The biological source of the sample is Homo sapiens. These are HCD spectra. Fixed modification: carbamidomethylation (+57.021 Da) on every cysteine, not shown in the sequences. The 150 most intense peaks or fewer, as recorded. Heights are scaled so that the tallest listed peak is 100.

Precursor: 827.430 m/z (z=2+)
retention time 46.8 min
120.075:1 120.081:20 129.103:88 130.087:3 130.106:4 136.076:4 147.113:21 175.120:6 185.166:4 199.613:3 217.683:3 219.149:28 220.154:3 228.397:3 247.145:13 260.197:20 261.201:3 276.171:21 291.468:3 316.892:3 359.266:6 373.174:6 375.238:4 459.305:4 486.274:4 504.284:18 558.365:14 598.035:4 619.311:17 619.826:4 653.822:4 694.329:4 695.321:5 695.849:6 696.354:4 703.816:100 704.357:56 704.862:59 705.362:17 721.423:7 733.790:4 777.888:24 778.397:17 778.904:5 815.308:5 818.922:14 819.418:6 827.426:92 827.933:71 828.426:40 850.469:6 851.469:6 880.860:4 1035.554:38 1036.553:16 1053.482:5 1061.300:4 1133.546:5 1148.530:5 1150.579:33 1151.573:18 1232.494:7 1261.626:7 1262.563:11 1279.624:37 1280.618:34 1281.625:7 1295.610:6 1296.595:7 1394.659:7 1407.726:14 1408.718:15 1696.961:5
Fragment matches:
mz,ion
147.113,y1 +K
260.197,y2 +I
359.266,y3 +V
558.365,y5 +AQ
721.423,y6 +Y
850.469,y7 +E
1035.554,y9 +GQ
1150.579,y10 +D
1279.624,y11 +E
1407.726,y12 +K
704.357,y12^2
777.888,y13^2 +F
247.145,b2 +VF
375.238,b3 +K
504.284,b4 +E
619.311,b5 +D
1295.610,b11
1394.659,b12 +V
129.103,y1-H2O
130.087,y1-NH3
1133.546,y10-NH3
1261.626,y11-H2O
695.849,y12-NH3^2
486.274,b4-H2O
219.149,a2
818.922,parent-NH3^2
827.426,parent^2
276.171,internal FK
373.174,internal KED
120.081,imm. F
136.076,imm. Y
130.106,y1-H2O M+1
220.154,a2 M+1
261.201,y2 M+1
696.354,y12-NH3^2 M+1
704.862,y12^2 M+1
705.362,y12^2 M+2
819.418,parent-NH3^2 M+1
827.933,parent^2 M+1
851.469,y7 M+1
1036.553,y9 M+1
1151.573,y10 M+1
1280.618,y11 M+1
1281.625,y11 M+2
1408.718,y12 M+1
First choice: VFKEDGQEYAQVIK
Confidence: 99%
Mods: none
Calculated mass: 1652.8410 Da
Measured neutral mass: 1652.845 Da
Order not fixed by the main ion series: G6-Q7, A10-Q11